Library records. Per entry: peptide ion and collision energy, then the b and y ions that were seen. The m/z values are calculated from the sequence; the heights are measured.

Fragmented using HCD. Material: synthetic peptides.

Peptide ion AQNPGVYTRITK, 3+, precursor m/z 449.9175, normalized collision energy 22
200.103:0.26 b2
314.146:0.06 b3
391.232:0.01 y6 2+
469.277:0.03 y8 2+
517.803:0.52 y9 2+
574.825:1.00 y10 2+
638.854:0.05 y11 2+
781.457:0.04 y6
937.547:0.01 y8

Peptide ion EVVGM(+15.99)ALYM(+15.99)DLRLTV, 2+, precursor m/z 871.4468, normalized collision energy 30
219.134:0.12 y2
229.118:0.80 b2
328.187:0.12 b3
385.208:0.13 b4
488.319:0.33 y4
532.244:0.14 b5
601.403:0.61 y5
603.281:0.14 b6
679.346:0.05 y11 2+
716.430:0.24 y6
863.466:0.41 y7
879.428:0.09 b8
1026.529:1.00 y8
1139.613:0.49 y9
1210.650:0.48 y10
1357.685:0.06 y11
1414.707:0.19 y12

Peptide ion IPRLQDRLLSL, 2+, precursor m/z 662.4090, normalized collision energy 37
132.102:0.04 y1
219.134:0.11 y2
367.245:0.04 b3
440.262:0.11 b7 2+
496.804:0.02 b8 2+
553.346:0.04 b9 2+
557.341:0.04 y9 2+
596.862:0.09 b10 2+
601.403:0.19 y5
605.867:1.00 y10 2+
608.388:0.02 b5
716.430:0.02 y6
723.415:0.19 b6
844.489:0.09 y7
957.573:0.15 y8